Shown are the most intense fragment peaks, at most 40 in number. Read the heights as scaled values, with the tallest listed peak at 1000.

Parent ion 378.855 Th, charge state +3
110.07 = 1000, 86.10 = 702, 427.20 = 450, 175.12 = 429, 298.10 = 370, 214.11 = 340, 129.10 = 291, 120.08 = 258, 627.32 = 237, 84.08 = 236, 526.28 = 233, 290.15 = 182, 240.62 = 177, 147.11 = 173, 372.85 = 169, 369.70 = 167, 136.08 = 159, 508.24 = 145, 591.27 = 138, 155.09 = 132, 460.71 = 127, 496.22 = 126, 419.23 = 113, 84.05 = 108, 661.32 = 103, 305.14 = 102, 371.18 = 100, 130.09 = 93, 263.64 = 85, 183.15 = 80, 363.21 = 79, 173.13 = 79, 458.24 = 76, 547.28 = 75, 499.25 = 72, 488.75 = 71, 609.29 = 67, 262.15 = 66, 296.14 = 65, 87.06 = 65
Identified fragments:
175.12  y1 +R
290.15  y2 +D
427.20  y3 +H
214.11  y3^2
526.28  y4 +V
263.64  y4^2
627.32  y5 +T
419.23  y7^2 +PL
499.25  y8^2 +C(+57.02)
298.10  b2 +HC(+57.02)
508.24  b4 +PL
609.29  b5 +T
305.14  b5^2
591.27  b5-H2O
296.14  b5-H2O^2
372.85  precursor-H2O^3
86.10  immonium L/I
110.07  immonium H
Proposed peptide: HC(+57.02)PLTVHDR
Reliability: confident, 99%
Alternatives: -
Chemical formula: C47H75N17O14S
Calculated monoisotopic mass: 1133.5400 Da
Bonds covered: 7 of 8
Protein: Uncharacterized protein (WBGene00306033, A0A8R1Z881)

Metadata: Species in the dataset: Caenorhabditis briggsae and Pristionchus pacificus. Enzymatic digestion was performed using trypsin. The measurements used Q Exactive Plus as the mass spectrometer and HCD for fragmentation.